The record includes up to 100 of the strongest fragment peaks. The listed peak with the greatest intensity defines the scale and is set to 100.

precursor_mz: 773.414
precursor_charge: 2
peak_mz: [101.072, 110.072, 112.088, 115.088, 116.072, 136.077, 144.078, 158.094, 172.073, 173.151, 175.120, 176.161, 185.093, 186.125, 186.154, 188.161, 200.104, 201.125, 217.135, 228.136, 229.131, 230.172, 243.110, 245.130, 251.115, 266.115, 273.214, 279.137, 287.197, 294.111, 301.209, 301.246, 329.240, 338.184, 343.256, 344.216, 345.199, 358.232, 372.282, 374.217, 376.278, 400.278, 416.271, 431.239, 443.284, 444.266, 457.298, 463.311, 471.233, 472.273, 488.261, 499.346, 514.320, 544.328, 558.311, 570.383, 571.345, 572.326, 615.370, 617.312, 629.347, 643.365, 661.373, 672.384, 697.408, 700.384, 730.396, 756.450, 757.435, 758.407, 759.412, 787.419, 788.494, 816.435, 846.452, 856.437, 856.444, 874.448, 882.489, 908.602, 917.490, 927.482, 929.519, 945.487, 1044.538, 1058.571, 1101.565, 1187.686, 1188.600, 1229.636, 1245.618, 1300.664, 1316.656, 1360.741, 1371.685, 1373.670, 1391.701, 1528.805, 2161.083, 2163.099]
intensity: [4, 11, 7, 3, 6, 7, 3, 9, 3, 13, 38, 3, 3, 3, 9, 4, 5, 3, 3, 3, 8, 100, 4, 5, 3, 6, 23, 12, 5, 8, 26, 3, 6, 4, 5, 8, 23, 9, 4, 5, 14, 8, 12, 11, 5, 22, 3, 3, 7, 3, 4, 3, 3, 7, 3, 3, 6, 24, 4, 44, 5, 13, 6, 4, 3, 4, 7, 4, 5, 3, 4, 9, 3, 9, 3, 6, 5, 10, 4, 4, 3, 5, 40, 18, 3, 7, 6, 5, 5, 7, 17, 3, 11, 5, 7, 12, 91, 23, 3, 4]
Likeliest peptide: [+229.1629]-AGSGDIGSAINGAAR
ID confidence: 0.99
Chemical formula: C60[13C]4H109N20[15N]O23 | Bonds covered: 14 of 14 | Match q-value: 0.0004 | Protein: Aerobic-type carbon monoxide dehydrogenase homolog, large subunit (coxL2, Q0KDS2) | Protein positions: 337-351 | Order not shown by the fragments: none
Ions assigned: [(112.088, "R-NH3 immonium"), (158.094, "y1-NH3+"), (175.120, "y1+"), (200.104, "internal GAA"), (229.131, "y2-NH3+"), (230.172, "whole tag"), (243.110, "internal NGA"), (273.214, "a1+"), (301.209, "b1+"), (358.232, "b2+"), (374.217, "y4+"), (471.233, "y5-NH3+"), (488.261, "y5+"), (617.312, "b5+"), (672.384, "y7+"), (730.396, "b6+"), (759.412, "y8+"), (787.419, "b7+"), (816.435, "y9+"), (846.452, "a8+"), (856.437, "b8-H2O+"), (874.448, "b8+"), (917.490, "a9+"), (927.482, "b9-H2O+"), (929.519, "y10+"), (945.487, "b9+"), (1044.538, "y11+"), (1058.571, "b10+"), (1101.565, "y12+"), (1188.600, "y13+"), (1229.636, "b12+"), (1245.618, "y14+"), (1300.664, "b13+")]

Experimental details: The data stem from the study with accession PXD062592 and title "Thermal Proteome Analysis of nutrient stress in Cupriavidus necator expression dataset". The sample under study is from Cupriavidus necator H16. Experimental condition: strain: H16; material: cells. Protein digestion was performed with trypsin. What were the spectra measured on? Q Exactive. Multiply charged fragments may be listed at their singly charged m/z, since the data were charge-deconvoluted.